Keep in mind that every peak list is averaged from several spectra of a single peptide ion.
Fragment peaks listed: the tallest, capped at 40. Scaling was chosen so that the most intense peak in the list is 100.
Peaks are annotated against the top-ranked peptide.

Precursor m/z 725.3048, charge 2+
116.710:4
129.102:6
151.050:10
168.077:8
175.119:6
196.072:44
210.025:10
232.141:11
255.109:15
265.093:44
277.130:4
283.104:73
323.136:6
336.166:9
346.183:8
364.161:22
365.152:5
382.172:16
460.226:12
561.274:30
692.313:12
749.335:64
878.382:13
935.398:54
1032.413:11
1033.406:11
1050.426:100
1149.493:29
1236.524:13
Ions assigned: 175.119 is y1 +R | 232.141 is y2 +G | 346.183 is y3 +N | 460.226 is y4 +N | 561.274 is y5 +T | 692.313 is y6 +M | 749.335 is y7 +G | 878.382 is y8 +E | 935.398 is y9 +G | 1050.426 is y10 +D | 1149.493 is y11 +V | 1236.524 is y12 +S | 1032.413 is y10-H2O | 1033.406 is y10-NH3 | 196.072 is b2-H2O | 283.104 is b3-H2O | 382.172 is b4-H2O
Proposed peptide: [Acetyl]-NGSVDGEGMTNNGR, 99%
Molecular formula: C54H88N20O25S | Intensity explained: 78% | Bonds covered: 12 of 13 | Order not fixed by the main ion series: N1-G2

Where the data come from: Organism of origin: Escherichia coli. Fragmentation used: HCD.